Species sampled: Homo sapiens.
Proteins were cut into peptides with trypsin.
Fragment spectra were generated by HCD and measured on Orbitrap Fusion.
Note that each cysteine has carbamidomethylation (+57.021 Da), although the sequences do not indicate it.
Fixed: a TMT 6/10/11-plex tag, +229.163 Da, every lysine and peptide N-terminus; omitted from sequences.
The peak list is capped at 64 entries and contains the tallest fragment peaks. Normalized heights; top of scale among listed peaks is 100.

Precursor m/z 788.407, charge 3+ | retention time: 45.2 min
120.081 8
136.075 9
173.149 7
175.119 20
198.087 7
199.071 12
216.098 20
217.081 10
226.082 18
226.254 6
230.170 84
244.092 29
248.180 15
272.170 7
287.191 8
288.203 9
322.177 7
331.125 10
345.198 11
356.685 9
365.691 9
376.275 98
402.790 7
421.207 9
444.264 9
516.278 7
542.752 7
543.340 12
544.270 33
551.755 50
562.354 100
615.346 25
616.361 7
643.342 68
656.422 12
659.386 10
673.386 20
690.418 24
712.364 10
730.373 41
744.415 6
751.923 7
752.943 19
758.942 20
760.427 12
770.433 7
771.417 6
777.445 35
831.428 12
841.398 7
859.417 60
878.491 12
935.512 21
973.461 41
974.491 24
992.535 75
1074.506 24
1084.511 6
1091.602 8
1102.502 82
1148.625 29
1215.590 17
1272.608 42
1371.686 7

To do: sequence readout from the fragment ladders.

The precursor sits at m/z 788.407 with charge 3+, so the neutral mass is 2362.199 Da.

y ions: C-terminus first, starting mass water plus a proton (19.018):
y1 376.275: +357.257 = K(+229.16)
y2 562.354: +186.079 = W
y3 690.418: +128.064 = Q
y4 777.445: +87.027 = S
y5 878.491: +101.046 = T
y6 935.512: +57.021 = G
y7 992.535: +57.023 = G
y8 1091.602: +99.067 = V
y9 1148.625: +57.023 = G
Delta mass, final y ion to intact peptide (MH+): 1214.58 = a gap (residues unknown)

b ions: N-terminus first, starting mass one proton (1.007):
b1 287.191: +286.184 = G with the terminal +229.16
b3 544.270: +257.079 = tentatively C(+57.02) + P, order unknown
b4 643.342: +99.072 = V
b5 730.373: +87.031 = S
b6 859.417: +129.044 = E
b7 973.461: +114.044 = N
b8 1102.502: +129.041 = E
b9 1215.590: +113.088 = L/I
b10 1272.608: +57.018 = G
b11 1371.686: +99.078 = V

Putting the steps together: G<gap 257.079>VSENELGVGGTSQWK. This is not a full sequence. I and L are not distinguished.

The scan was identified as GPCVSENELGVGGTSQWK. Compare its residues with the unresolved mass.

257.079 = PC(+57.02) (calculated 257.083)
Peptide mass: 2362.199 Da (calculated).

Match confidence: secure
Fragment assignments:
SQ-H2O internal: 198.09
SE-H2O internal: 199.07
SQ internal: 216.10
SE internal: 217.08
EN-H2O internal: 226.08
cleaved tag: 230.17
EN internal: 244.09
b1: 287.19
SEN internal: 331.13
y1: 376.28
a3: 516.28
b3: 544.27
y2: 562.35
a4: 615.35
b4: 643.34
y3-NH3: 673.39
y3: 690.42
b5-H2O: 712.36
b5: 730.37
y4: 777.45
b6-H2O: 841.40
b6: 859.42
y5: 878.49
y6: 935.51
b7: 973.46
y7: 992.54
a8: 1074.51
y8: 1091.60
b8: 1102.50
y9: 1148.63
b9: 1215.59
b10: 1272.61
b11: 1371.69